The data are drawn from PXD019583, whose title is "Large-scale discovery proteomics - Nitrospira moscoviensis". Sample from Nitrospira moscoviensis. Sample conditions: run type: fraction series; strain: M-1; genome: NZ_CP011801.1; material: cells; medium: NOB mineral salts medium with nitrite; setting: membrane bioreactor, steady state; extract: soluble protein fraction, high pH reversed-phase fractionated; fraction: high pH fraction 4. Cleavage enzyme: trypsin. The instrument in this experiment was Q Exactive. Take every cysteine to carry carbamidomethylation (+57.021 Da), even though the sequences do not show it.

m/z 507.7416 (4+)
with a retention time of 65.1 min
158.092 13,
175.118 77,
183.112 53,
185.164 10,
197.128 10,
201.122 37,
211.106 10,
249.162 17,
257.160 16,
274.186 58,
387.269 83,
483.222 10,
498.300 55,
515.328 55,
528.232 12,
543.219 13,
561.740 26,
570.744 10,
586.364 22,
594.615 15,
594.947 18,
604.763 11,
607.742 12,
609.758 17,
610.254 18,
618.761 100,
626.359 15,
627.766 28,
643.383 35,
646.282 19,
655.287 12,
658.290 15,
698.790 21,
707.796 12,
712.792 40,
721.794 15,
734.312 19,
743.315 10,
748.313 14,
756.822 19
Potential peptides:
- EVELKNPYENMGAQLVR plus a calcium ion in place of two protons (+37.947 Da), site not determined | high
Species: Nitrospira moscoviensis
Matched peaks:
158.092 13 y1-NH3,
175.118 77 y1,
183.112 53 unknown,
185.164 10 unknown,
197.128 10 unknown,
201.122 37 a2,
211.106 10 b2-H2O,
249.162 17 unknown,
257.160 16 y2-NH3,
274.186 58 y2,
387.269 83 y3,
483.222 10 unknown,
498.300 55 y4-NH3,
515.328 55 y4,
528.232 12 y9++,
543.219 13 unknown,
561.740 26 b9-H2O++,
570.744 10 b9++,
586.364 22 y5,
594.615 15 unknown,
594.947 18 unknown,
604.763 11 unknown,
607.742 12 unknown,
609.758 17 y10++,
610.254 18 y10++ M+1,
618.761 100 b10-H2O++,
626.359 15 y6-NH3,
627.766 28 b10++,
643.383 35 y6,
646.282 19 unknown,
655.287 12 unknown,
658.290 15 y11++,
698.790 21 unknown,
707.796 12 unknown,
712.792 40 b12-H2O++,
721.794 15 b12++,
734.312 19 unknown,
743.315 10 unknown,
748.313 14 b13-H2O++,
756.822 19 unknown